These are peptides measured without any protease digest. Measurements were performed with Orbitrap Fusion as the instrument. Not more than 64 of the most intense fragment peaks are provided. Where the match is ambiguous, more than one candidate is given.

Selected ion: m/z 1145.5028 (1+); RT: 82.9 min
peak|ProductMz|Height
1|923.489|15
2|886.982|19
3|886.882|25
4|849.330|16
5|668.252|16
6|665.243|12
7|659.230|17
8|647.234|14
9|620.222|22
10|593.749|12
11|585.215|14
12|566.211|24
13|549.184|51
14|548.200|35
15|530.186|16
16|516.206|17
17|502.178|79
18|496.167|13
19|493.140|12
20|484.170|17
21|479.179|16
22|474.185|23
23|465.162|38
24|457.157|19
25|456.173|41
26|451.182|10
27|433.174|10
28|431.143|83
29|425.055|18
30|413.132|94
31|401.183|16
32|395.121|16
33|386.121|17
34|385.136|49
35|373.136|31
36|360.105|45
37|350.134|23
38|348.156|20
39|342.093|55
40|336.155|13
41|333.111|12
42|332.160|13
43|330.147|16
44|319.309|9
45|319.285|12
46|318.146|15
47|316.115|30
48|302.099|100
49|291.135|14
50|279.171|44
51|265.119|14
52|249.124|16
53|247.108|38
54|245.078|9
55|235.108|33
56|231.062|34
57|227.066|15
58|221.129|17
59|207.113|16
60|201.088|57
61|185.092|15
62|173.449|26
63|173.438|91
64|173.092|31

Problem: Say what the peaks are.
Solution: 173.092 a2, 201.088 b2, 279.171 y2, 302.099 int DDA, 316.115 b3, 318.146 int AYT-H2O, 336.155 int AYT, 342.093 int EDD-H2O, 350.134 int DAY, 360.105 int EDD, 431.143 b4, 451.182 int DAYT, 465.162 int DDAY, 474.185 a5, 484.170 b5-H2O, 502.178 b5, 647.234 b6-H2O, 665.243 b6, 849.330 b8-H2O

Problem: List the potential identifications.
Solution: AEDDAYTTFI
Confidence: secure, 99%

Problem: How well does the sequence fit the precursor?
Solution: The calculated value is m/z 1145.4997, and the resulting error is +2.7 ppm.